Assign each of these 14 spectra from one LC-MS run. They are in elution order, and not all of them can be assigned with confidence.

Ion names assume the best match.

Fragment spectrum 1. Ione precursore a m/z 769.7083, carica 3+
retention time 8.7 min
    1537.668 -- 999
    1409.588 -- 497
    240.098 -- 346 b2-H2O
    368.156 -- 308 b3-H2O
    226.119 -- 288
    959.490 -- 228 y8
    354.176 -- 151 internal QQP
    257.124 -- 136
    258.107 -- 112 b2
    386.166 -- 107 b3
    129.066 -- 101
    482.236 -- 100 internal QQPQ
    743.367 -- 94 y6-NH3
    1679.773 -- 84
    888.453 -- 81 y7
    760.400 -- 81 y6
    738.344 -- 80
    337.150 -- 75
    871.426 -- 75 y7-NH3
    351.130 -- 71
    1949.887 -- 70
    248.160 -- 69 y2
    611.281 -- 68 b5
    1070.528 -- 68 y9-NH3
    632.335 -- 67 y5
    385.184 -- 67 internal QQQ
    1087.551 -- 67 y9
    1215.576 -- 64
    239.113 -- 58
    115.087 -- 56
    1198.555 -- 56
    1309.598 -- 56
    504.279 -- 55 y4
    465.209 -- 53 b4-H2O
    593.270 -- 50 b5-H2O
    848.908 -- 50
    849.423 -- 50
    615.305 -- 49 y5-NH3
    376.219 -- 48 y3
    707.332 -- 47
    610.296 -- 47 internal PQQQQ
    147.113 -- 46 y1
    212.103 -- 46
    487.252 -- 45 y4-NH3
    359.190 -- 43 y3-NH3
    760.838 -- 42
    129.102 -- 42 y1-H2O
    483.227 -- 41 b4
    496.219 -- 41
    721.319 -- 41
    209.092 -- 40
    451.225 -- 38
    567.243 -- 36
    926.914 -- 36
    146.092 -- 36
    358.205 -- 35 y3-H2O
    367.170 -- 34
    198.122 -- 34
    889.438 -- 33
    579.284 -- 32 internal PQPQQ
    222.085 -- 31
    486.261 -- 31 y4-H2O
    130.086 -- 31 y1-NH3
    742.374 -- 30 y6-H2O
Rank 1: EQQPQPQQQQQAQQQQQTK
Posterior probability: 99%

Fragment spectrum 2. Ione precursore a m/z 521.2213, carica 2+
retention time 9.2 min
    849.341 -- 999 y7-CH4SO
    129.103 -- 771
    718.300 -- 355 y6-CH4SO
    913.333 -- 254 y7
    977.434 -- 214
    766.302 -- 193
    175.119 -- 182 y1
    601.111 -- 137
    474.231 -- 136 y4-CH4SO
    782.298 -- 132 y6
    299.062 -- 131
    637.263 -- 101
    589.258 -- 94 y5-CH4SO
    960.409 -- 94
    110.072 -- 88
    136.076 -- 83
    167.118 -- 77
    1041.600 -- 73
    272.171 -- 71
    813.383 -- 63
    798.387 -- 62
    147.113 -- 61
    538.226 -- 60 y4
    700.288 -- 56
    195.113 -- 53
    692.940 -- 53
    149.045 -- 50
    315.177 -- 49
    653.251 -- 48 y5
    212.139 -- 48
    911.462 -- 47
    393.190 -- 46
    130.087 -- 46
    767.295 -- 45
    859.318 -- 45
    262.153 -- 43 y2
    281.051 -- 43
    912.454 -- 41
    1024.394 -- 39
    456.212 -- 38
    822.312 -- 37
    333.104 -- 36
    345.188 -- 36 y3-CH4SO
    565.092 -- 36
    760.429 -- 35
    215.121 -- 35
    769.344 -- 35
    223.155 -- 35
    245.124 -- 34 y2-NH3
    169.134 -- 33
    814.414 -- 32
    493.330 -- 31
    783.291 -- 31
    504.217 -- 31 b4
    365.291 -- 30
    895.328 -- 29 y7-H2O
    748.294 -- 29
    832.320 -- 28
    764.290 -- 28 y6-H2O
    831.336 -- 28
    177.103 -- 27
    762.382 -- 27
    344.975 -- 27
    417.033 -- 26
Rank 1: KMEDEM(+15.99)SR
Posterior probability: 65%
Could also be: KM(+15.99)EDEMSR, probability 25%
Same sequence; the site is what is uncertain.

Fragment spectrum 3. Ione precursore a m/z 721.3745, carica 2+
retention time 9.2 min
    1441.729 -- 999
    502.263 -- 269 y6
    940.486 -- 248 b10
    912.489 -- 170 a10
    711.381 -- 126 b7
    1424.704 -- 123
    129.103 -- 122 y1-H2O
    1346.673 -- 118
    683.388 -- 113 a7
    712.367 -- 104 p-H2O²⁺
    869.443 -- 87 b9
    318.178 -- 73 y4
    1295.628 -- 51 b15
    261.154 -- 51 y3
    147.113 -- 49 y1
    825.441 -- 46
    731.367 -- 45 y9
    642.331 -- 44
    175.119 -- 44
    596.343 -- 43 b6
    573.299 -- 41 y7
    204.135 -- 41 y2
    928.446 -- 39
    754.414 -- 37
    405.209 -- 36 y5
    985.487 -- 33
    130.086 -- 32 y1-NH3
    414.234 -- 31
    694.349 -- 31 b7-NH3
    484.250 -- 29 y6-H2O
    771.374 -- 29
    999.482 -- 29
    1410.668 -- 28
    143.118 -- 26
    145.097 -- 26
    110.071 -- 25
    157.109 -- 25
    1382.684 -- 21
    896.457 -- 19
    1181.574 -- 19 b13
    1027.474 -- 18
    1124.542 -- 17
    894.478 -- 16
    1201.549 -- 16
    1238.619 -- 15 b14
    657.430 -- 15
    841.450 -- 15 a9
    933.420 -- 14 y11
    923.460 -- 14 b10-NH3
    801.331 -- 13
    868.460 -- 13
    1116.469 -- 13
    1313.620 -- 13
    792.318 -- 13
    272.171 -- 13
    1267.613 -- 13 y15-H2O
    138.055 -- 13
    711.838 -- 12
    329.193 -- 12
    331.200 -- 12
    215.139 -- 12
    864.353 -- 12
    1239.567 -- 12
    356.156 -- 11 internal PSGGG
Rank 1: RPAAISDGTAPSGGGK
Posterior probability: 99%

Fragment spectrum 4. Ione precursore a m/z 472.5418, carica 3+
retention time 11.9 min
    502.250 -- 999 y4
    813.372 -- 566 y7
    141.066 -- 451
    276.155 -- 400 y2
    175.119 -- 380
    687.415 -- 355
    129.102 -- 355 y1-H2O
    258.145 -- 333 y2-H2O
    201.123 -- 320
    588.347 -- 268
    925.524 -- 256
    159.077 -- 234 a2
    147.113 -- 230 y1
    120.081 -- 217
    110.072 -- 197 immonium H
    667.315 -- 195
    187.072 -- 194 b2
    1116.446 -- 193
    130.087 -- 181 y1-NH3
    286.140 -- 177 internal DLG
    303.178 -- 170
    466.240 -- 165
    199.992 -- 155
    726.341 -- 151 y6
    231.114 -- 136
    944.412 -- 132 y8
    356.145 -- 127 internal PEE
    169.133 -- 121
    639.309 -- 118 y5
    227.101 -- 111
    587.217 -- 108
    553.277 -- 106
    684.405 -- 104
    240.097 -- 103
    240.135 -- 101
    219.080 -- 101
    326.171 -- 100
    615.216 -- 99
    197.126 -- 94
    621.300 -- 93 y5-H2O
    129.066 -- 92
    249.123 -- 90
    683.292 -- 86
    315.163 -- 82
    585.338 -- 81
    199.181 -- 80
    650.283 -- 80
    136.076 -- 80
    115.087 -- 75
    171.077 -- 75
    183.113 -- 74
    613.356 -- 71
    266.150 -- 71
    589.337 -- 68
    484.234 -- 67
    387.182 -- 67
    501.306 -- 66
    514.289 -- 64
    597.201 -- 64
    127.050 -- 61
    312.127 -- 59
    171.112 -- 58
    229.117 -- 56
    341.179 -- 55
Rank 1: ADLGDMSSHPEEK
Posterior probability: 99%

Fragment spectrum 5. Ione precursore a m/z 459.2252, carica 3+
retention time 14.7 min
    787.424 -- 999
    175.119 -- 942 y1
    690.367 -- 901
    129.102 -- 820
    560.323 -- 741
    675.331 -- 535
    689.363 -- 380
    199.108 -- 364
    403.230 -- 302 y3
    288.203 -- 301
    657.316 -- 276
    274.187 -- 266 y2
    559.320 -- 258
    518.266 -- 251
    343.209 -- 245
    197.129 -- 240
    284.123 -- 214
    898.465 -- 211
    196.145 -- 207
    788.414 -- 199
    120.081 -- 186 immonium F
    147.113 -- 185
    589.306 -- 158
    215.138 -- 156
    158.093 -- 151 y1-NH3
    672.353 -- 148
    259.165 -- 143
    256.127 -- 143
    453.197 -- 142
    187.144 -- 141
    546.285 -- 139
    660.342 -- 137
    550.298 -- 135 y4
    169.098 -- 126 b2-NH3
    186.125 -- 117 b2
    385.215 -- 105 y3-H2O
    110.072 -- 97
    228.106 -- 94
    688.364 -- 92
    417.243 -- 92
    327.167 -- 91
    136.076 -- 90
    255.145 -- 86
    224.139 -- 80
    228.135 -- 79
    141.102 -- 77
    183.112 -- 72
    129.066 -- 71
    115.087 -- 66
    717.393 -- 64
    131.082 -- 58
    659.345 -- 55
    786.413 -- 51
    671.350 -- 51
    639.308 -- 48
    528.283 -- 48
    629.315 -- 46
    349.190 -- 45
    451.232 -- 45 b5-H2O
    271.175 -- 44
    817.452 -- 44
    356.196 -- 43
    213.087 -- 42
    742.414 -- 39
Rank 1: GKPADENNFEVR
Posterior probability: 90%

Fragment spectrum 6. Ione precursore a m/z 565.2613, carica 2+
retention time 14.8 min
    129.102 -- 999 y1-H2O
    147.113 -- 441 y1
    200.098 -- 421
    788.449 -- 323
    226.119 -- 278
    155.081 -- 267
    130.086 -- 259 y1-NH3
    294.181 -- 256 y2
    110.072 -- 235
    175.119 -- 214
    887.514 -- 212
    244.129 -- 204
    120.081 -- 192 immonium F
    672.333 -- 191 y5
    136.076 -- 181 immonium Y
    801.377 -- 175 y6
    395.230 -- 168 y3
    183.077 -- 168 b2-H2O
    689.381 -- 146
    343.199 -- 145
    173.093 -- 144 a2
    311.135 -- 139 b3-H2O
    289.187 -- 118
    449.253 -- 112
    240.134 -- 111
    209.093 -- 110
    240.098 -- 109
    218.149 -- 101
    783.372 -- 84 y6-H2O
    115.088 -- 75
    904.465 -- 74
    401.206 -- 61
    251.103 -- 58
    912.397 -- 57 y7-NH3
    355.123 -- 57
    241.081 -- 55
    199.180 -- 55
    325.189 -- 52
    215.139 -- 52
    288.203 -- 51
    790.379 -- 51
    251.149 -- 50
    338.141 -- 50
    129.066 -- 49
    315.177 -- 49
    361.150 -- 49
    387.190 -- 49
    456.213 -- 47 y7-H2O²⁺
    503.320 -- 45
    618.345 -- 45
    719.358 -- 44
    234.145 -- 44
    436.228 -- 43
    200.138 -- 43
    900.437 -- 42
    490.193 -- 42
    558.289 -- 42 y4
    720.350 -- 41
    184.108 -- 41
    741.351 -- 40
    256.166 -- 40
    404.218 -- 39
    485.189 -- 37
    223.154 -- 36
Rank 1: EAQENYTFK
Posterior probability: 99%
Looks chimeric with: DKVVADTLAAK, 2+, precursor 565.82. Ions: 218.15 [y2], 244.13 [b2], 289.19 [y3], 343.20 [b3], 503.32 [y5], 618.35 [y6], 689.38 [y7], 788.45 [y8], 887.51 [y9]

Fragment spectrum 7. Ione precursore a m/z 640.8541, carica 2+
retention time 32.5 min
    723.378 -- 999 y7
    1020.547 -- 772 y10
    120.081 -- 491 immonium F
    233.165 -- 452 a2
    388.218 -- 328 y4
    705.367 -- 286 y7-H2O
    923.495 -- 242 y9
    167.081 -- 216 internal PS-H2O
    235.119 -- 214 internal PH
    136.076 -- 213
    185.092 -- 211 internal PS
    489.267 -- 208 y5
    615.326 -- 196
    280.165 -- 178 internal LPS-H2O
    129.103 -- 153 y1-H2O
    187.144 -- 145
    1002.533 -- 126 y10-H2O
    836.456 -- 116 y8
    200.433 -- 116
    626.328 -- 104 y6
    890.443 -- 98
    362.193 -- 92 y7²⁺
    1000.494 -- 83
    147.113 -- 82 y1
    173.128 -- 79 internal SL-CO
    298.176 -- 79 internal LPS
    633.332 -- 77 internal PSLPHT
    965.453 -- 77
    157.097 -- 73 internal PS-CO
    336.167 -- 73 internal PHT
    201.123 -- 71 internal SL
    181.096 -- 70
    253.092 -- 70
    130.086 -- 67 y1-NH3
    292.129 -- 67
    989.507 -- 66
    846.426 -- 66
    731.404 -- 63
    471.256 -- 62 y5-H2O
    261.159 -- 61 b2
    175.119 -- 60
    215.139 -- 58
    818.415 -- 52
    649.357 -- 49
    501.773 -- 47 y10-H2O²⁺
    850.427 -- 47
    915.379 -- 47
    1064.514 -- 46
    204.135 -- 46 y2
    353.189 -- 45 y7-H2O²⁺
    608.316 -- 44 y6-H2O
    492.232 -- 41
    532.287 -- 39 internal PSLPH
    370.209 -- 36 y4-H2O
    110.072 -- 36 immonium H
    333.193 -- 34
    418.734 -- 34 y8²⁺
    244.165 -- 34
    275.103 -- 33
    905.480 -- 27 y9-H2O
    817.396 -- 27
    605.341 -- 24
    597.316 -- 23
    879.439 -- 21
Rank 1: FLPSLPHTPSGK
Posterior probability: 99%

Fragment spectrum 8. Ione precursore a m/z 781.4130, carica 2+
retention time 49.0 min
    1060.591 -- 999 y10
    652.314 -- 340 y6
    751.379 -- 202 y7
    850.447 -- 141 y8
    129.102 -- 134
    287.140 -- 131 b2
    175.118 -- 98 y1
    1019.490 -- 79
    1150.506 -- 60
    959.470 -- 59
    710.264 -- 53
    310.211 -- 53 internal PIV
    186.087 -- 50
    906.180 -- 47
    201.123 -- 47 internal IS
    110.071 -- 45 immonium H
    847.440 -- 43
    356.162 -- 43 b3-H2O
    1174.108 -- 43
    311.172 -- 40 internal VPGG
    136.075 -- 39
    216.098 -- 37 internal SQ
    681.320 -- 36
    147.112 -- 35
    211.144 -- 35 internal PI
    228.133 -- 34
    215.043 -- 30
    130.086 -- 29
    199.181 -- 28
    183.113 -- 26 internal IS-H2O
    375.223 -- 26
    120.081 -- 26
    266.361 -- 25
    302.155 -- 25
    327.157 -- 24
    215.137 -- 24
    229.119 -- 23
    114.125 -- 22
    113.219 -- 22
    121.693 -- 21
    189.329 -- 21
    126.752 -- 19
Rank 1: (+42.01)-MISQPIVVPGGEHR
Posterior probability: 90%

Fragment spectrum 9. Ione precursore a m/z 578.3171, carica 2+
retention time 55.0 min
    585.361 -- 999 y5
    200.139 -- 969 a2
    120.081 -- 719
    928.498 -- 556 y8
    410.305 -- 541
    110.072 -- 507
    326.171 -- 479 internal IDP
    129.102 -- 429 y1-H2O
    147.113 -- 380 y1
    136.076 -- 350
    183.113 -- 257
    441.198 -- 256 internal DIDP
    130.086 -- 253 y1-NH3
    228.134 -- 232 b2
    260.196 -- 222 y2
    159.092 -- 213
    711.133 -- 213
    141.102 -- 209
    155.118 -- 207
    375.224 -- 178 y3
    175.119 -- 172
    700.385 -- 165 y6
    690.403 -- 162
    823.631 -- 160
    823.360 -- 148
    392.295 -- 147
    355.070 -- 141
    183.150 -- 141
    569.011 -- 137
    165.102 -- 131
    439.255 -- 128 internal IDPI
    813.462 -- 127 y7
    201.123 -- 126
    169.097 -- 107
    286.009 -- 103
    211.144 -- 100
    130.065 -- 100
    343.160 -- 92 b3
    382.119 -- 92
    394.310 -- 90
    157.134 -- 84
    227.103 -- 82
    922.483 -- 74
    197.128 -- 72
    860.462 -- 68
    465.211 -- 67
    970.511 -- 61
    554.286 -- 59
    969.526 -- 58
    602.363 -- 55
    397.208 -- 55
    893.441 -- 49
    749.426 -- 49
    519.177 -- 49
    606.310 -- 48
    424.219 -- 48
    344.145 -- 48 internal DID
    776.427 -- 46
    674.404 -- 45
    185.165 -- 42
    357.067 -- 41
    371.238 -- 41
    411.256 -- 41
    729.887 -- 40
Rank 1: NIDIDPIDLK
Posterior probability: 99%

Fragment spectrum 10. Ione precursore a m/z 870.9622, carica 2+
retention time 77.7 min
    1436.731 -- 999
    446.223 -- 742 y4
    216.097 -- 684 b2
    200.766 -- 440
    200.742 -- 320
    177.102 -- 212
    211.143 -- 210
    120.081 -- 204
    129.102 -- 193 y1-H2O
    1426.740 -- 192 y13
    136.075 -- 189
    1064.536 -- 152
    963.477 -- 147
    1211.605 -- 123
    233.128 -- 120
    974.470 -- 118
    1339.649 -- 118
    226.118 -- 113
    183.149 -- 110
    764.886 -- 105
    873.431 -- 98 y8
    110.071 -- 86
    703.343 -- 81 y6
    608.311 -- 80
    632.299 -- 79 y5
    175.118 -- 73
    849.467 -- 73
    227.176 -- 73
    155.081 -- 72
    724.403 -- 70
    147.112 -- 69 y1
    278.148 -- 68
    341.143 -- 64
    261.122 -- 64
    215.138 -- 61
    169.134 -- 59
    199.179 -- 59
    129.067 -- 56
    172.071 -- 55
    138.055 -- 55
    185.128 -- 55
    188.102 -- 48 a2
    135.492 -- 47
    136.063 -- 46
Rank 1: TNVPLLETGIAWPSDK
Posterior probability: 90%

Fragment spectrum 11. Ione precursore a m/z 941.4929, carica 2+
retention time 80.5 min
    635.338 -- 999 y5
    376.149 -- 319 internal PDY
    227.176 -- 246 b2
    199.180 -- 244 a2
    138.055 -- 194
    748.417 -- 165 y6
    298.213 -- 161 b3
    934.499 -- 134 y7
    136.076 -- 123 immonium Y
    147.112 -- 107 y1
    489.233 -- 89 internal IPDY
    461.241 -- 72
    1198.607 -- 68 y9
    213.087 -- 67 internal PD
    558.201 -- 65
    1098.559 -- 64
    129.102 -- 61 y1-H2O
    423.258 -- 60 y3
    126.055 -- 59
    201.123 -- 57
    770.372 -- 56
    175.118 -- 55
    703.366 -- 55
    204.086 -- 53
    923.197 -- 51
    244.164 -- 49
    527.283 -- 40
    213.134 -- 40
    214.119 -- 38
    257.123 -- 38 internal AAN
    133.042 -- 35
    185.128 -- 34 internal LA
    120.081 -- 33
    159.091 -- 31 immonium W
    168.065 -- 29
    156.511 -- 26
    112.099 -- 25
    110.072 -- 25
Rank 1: LLAANSNTYWIPDYIK
Posterior probability: 99%

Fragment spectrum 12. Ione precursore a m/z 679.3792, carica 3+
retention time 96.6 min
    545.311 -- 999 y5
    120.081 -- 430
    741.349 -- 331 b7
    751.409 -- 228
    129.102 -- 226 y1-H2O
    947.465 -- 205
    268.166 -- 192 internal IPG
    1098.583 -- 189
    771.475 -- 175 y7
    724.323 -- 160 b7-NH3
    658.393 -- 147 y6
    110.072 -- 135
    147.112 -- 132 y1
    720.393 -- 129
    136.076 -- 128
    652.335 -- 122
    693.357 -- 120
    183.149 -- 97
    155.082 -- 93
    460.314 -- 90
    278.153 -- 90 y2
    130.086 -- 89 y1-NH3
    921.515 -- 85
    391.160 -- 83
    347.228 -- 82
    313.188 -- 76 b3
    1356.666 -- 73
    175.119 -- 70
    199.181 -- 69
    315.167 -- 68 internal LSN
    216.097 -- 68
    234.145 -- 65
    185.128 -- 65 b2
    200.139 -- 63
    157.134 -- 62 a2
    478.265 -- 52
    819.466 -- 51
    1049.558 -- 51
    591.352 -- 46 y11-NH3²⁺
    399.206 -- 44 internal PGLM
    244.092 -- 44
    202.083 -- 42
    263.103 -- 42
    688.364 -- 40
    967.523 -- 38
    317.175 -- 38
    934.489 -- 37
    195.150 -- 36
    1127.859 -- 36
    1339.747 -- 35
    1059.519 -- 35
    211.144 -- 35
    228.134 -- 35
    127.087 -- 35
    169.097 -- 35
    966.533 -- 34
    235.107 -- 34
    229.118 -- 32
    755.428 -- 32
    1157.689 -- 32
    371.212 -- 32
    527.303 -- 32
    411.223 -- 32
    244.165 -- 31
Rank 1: IAQANENPLSNLLIPGLMK
Posterior probability: 90%

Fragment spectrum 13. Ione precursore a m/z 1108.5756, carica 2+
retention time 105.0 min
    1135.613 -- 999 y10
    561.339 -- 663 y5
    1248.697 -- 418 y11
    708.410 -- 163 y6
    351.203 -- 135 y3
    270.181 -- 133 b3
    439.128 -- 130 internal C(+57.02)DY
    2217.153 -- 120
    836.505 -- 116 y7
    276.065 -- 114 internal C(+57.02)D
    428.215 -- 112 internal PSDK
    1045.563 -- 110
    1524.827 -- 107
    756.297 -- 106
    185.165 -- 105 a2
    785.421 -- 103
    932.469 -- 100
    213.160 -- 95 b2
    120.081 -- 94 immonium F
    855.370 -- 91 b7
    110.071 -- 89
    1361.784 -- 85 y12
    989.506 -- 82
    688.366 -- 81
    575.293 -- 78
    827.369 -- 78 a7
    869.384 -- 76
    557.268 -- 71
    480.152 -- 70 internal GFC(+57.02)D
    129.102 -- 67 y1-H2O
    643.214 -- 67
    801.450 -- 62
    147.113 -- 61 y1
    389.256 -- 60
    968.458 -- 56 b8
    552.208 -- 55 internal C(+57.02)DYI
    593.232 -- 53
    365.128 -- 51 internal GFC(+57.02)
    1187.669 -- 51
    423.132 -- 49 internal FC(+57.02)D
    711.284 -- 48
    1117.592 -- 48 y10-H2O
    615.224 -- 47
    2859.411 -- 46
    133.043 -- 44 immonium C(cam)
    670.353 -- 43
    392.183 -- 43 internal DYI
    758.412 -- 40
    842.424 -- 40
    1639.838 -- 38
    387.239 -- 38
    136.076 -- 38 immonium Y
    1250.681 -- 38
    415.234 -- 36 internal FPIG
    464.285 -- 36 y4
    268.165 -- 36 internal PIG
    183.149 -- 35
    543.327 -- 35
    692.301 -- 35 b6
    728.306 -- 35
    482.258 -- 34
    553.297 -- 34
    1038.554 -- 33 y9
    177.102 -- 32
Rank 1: VLGFC(+57.02)DYILPSDKFPIGFK
Posterior probability: 99%

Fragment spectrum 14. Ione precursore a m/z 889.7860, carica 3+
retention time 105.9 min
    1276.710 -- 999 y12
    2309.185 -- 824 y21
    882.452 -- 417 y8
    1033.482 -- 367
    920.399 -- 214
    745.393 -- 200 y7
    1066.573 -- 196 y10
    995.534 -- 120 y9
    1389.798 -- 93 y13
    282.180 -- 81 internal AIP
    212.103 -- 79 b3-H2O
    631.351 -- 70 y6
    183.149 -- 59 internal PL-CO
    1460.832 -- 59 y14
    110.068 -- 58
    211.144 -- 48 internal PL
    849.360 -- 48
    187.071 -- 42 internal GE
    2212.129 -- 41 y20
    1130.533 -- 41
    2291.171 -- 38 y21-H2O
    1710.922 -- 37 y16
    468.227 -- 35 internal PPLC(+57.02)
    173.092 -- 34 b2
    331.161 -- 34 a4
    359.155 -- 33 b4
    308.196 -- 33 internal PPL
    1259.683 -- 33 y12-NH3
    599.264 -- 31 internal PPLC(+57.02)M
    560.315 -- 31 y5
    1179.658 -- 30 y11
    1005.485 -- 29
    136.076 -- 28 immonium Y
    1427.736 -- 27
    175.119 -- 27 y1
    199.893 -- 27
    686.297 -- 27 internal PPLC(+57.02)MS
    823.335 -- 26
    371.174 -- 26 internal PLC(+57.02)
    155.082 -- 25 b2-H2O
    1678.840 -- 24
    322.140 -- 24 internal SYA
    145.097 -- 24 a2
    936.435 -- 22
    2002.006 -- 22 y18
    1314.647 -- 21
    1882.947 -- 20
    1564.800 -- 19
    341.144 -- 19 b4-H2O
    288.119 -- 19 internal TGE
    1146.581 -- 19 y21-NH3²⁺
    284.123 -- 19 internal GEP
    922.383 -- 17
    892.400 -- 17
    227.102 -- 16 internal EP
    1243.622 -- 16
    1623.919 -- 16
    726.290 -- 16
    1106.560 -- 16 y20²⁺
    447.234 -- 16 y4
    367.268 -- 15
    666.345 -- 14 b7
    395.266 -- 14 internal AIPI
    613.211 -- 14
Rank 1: ATGEPPLC(+57.02)MSYAIPIAIHNALNSAR
Posterior probability: 99%

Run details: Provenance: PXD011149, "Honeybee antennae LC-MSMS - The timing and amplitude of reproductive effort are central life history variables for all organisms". Taxonomy: Apis mellifera. Cleavage enzyme: trypsin. Instrument used: Q Exactive.